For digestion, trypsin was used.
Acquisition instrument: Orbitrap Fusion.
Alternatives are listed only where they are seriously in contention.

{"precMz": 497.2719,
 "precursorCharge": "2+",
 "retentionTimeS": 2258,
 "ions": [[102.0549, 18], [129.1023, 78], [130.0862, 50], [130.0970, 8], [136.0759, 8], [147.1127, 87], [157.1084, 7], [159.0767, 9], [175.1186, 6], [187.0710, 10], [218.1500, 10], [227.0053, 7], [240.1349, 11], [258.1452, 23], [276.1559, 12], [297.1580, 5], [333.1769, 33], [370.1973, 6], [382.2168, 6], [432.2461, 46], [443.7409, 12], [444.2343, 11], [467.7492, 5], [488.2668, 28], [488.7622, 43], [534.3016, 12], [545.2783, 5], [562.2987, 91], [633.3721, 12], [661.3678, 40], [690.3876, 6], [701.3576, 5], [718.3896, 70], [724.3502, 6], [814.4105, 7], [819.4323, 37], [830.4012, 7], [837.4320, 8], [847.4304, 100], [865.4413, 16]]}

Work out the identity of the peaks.
147.1127  y1
276.1559  y2
333.1769  y3
432.2461  y4
724.3502  y6
837.4320  y7
562.2987  b4
661.3678  b5
718.3896  b6
847.4304  b7
129.1023  y1-H2O
130.0862  y1-NH3
258.1452  y2-H2O
819.4323  y7-H2O
701.3576  b6-NH3
830.4012  b7-NH3
534.3016  a4
633.3721  a5
488.2668  parent-H2O 2+
488.7622  parent-NH3 2+
159.0767  GE-CO internal
187.0710  GE internal
102.0549  imm. E
136.0759  imm. Y

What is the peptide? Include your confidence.
RIYEVGEK - 99%